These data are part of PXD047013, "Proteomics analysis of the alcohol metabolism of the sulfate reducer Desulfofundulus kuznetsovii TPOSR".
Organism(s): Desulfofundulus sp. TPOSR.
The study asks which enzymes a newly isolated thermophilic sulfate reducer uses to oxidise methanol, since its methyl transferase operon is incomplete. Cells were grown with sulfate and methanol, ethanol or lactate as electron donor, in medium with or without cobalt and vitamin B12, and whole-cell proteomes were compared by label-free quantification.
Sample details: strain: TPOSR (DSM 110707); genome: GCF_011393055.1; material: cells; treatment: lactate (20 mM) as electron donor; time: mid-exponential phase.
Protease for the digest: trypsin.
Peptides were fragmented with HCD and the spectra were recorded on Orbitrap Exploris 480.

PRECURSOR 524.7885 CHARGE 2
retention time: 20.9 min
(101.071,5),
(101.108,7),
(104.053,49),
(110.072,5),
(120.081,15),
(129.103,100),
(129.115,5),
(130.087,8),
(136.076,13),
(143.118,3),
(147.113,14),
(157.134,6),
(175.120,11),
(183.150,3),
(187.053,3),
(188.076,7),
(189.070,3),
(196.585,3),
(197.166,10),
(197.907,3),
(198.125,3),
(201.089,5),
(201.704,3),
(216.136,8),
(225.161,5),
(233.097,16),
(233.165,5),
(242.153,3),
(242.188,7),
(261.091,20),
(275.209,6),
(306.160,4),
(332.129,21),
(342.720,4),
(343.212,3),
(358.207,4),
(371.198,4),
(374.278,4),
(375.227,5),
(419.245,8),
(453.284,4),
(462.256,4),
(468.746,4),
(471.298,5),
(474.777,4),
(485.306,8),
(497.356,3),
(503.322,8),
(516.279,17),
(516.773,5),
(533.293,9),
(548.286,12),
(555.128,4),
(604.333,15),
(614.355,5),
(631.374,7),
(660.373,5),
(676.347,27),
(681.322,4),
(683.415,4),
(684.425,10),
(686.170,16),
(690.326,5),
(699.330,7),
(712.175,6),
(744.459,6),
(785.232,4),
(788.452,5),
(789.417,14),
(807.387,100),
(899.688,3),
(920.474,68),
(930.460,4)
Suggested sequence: KLMQELMR
ID confidence: 99%
Could also be: none found
PTMs: none
Calculated monoisotopic mass: 1047.5569 Da
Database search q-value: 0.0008
Protein: Ribosomal-protein-alanine N-acetyltransferase (SAMN02745219_02653, A0A1M6JM98)
Location: 88-95
Explained peaks: 101.071 -> imm Q, 101.108 -> a1, 104.053 -> imm M, 129.115 -> imm R, 175.120 -> y1, 225.161 -> b2-NH3, 242.188 -> b2, 306.160 -> y2, 419.245 -> y3, 516.279 -> precursor-NH3 2+, 548.286 -> y4, 676.347 -> y5, 807.387 -> y6, 920.474 -> y7